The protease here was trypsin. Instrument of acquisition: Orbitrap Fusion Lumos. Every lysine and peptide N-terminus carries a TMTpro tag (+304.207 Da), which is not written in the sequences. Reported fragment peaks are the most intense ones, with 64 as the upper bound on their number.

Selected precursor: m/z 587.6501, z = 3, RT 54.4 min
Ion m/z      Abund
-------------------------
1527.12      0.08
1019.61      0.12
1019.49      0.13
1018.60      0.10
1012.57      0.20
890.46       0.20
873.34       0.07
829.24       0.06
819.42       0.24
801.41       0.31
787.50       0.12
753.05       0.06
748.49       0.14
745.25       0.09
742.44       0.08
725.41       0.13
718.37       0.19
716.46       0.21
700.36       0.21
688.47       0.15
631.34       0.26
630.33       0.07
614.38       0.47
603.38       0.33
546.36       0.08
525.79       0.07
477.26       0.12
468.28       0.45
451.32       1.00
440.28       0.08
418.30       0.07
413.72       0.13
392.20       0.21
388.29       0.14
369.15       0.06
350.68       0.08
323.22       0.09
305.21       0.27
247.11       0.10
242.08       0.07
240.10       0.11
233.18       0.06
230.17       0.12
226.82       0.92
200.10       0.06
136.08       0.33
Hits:
#1 YYSTAEQYK - 99%
Modifications: only the fixed ones
Chemical formula: C69[13C]14H123N13[15N]4O24
Intensity explained: 49%
Bond coverage: 8 of 8
Observed mass: 1759.928 Da
Interpreted peaks:
136.08  imm(Y)
305.21  intact tag
440.28  a(1)
451.32  y(1)
468.28  b(1)
614.38  y(2)
631.34  b(2)
700.36  b(3)-H2O
718.37  b(3)
725.41  y(3)-NH3
742.44  y(3)
801.41  b(4)-H2O
819.42  b(4)
890.46  b(5)